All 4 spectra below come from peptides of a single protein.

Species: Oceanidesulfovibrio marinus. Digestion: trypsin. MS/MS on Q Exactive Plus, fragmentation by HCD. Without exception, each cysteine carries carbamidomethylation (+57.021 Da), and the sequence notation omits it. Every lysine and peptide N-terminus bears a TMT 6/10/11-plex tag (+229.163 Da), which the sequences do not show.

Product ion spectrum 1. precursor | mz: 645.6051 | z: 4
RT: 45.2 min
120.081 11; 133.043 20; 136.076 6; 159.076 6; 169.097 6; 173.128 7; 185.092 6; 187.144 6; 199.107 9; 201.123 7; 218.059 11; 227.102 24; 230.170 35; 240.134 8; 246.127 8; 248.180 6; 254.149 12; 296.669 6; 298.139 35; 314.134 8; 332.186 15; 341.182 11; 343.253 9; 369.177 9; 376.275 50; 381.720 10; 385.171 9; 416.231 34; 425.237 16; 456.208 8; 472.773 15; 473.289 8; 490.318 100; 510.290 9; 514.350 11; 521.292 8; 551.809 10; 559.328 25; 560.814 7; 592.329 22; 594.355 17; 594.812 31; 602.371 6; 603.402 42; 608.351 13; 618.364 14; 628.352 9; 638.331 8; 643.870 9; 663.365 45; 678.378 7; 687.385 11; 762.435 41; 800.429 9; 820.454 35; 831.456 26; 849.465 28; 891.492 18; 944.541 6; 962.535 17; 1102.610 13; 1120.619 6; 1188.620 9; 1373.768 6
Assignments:
490.318 → y2
376.275 → y1
663.365 → b4
603.402 → y3
762.435 → b5
230.170 → cleaved tag
820.454 → y5
298.139 → internal PEA
594.812 → y9^2+
849.465 → b6
831.456 → b6-H2O
227.102 → internal PE
592.329 → b3
133.043 → immonium C(cam)
891.492 → y6
1102.610 → b9-H2O
218.059 → internal GC
369.177 → internal PEAA
199.107 → internal PE-CO
800.429 → y14-H2O^2+
1188.620 → y9
385.171 → internal ASPE
473.289 → y2-NH3
638.331 → y10^2+
314.134 → internal SPE
521.292 → b2
201.123 → internal SL
173.128 → internal SL-CO
185.092 → internal SP
1120.619 → b9
944.541 → b7-H2O
136.076 → immonium Y
159.076 → internal GT
1373.768 → b12-H2O
Peptide call: YQAAVSLGTIASPEAAGCLNK (99%)

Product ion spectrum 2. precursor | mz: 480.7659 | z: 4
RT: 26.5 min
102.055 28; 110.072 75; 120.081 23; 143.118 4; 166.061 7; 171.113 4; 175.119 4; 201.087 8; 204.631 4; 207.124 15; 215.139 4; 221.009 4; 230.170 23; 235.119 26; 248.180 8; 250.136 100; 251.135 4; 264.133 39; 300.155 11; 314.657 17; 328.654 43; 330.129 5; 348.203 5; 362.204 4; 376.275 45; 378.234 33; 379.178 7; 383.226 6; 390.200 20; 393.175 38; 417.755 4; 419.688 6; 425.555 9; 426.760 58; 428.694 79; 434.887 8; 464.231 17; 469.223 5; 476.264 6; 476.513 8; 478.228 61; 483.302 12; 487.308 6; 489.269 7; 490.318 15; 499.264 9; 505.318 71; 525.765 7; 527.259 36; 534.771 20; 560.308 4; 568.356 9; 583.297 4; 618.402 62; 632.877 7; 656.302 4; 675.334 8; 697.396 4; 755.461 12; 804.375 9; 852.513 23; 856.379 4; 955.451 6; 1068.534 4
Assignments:
428.694 → b5^2+
110.072 → immonium H
505.318 → y2
618.402 → y3
478.228 → b6^2+
426.760 → y5^2+
376.275 → y1
328.654 → b3^2+
264.133 → b2^2+
393.175 → b4^2+
527.259 → b2
378.234 → y4^2+
102.055 → immonium E
235.119 → internal PH
230.170 → cleaved tag
852.513 → y5
390.200 → b1
534.771 → b7^2+
207.124 → internal PH-CO
483.302 → y6^2+
755.461 → y4
300.155 → internal EAV
499.264 → a2
568.356 → y8^2+
201.087 → internal EA
476.513 → precursor-NH3^4+
434.887 → b9^3+
525.765 → b7-H2O^2+
632.877 → y9^2+
487.308 → y2-H2O
955.451 → b6
476.264 → precursor-H2O^4+
419.688 → b5-H2O^2+
348.203 → internal LPH
469.223 → b6-H2O^2+
330.129 → internal EEA
1068.534 → b7
171.113 → internal AV
856.379 → b5
417.755 → y5-H2O^2+
143.118 → internal AV-CO
656.302 → b3
583.297 → b8^2+
362.204 → a1
697.396 → y10^2+
Peptide call: CHEEAVLPHLEK (99%)

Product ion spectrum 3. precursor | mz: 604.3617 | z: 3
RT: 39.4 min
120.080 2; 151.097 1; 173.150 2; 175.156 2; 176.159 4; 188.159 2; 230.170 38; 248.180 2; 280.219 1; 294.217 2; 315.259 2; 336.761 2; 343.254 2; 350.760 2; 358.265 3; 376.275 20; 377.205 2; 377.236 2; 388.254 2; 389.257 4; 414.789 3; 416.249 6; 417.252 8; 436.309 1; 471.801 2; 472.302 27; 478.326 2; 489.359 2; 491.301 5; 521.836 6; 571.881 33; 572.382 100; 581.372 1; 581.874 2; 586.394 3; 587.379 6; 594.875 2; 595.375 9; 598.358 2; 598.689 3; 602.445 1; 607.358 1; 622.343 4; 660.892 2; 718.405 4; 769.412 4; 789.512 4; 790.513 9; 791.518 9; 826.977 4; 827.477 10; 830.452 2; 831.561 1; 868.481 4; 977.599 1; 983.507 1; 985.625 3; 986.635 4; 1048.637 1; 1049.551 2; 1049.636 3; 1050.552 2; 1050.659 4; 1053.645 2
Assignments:
230.170 → cleaved tag
472.302 → b4^2+
376.275 → y1
595.375 → b6^2+
521.836 → b5^2+
491.301 → y2
769.412 → y4
718.405 → b8^2+
622.343 → y3
868.481 → y5
358.265 → y1-H2O
414.789 → b3^2+
598.689 → precursor-NH3^3+
294.217 → b1^2+
598.358 → precursor-H2O^3+
350.760 → b2^2+
660.892 → b7^2+
120.080 → immonium F
983.507 → y6
Peptide call: KLQDVFMDK (99%)

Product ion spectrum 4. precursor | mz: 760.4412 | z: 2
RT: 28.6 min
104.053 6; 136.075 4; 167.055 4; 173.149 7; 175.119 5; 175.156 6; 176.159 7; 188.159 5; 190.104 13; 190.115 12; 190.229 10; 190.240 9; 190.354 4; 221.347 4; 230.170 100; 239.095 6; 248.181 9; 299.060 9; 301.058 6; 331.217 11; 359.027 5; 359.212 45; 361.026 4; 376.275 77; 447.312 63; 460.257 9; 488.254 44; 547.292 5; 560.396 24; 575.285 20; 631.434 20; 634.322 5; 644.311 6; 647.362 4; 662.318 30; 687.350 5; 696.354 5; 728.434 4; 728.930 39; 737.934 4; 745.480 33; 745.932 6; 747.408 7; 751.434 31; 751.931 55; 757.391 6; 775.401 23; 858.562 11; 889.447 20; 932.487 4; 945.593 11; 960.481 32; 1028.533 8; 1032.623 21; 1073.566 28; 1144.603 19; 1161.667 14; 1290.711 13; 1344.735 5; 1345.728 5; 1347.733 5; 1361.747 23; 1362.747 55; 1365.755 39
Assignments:
230.170 → cleaved tag
376.275 → y1
447.312 → y2
751.931 → precursor-NH3^2+
359.212 → b1
488.254 → b2
745.480 → y5
960.481 → b7
751.434 → precursor-H2O^2+
662.318 → b4
1073.566 → b8
560.396 → y3
775.401 → b5
1032.623 → y8
575.285 → b3
889.447 → b6
631.434 → y4
1144.603 → b9
1161.667 → y9
858.562 → y6
331.217 → a1
945.593 → y7
460.257 → a2
747.408 → a5
644.311 → b4-H2O
757.391 → b5-H2O
634.322 → a4
547.292 → a3
932.487 → a7
Peptide call: EESSINALAK (99%)

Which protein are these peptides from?
HEAT repeat domain-containing protein (DQK91_12870, A0A6P1ZFV3).

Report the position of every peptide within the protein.
YQAAVSLGTIASPEAAGCLNK (144-164), EESSINALAK (185-194), KLQDVFMDK (359-367), CHEEAVLPHLEK (541-552).

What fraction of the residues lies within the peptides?
52 of the 639 residues, or 8%.